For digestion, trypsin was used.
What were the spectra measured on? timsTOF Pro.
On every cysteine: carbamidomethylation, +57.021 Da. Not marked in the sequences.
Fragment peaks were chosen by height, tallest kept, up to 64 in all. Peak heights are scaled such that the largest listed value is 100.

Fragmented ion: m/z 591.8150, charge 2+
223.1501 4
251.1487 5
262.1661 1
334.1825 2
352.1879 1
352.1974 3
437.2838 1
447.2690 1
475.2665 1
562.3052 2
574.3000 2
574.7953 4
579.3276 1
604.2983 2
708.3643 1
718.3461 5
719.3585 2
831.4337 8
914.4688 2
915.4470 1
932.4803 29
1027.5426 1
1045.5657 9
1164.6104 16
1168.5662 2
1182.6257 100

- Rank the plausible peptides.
  #1 HLTLNENSVR - confident

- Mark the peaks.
  1182.63 [precursor], 932.48 [y8], 1045.57 [y9], 831.43 [y7], 718.35 [y6], 251.15 [b2], 352.20 [b3], 914.47 [y8-H2O], 604.30 [y5], 562.31 [b5-NH3], 334.18 [b3-H2O], 475.27 [y4], 447.27 [b4-H2O], 708.36 [b6], 1027.54 [y9-H2O], 579.33 [b5], 915.45 [y8-NH3]

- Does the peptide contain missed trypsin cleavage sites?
  No site was missed.

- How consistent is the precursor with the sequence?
  Calculated m/z: 591.8149; error: +0.1 ppm.